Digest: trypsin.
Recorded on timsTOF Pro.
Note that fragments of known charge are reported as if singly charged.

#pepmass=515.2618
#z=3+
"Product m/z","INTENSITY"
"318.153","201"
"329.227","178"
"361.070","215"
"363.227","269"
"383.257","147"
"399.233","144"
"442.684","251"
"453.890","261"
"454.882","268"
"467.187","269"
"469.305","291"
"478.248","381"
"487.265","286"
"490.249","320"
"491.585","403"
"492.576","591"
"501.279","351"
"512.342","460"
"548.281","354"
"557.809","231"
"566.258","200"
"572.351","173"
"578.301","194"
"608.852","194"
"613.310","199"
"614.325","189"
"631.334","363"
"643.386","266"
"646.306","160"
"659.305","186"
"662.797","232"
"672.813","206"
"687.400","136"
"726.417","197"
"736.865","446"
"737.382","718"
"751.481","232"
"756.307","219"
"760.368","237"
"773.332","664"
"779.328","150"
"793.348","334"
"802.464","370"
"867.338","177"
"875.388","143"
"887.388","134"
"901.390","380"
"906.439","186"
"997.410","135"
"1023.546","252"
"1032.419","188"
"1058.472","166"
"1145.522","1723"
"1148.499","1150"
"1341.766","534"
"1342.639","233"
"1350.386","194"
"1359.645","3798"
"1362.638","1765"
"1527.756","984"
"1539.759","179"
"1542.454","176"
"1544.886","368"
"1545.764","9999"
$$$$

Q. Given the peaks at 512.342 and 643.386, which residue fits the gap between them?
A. The observed gap, 131.044, agrees with the residue mass of methionine (M), 131.040.

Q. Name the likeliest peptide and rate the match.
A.
#1 ALK[hydroxyisobutyryl]IMQQMSDHR	0.85

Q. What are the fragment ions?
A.
773.33,y(6)
901.39,y(7)
1032.42,y(8)
1145.52,y(9)
1359.65,y(10)
453.89,y(10)³⁺
736.87,y(11)²⁺
512.34,b(4)
643.39,b(5)
756.31,y(6)-NH3
442.68,y(7)-NH3²⁺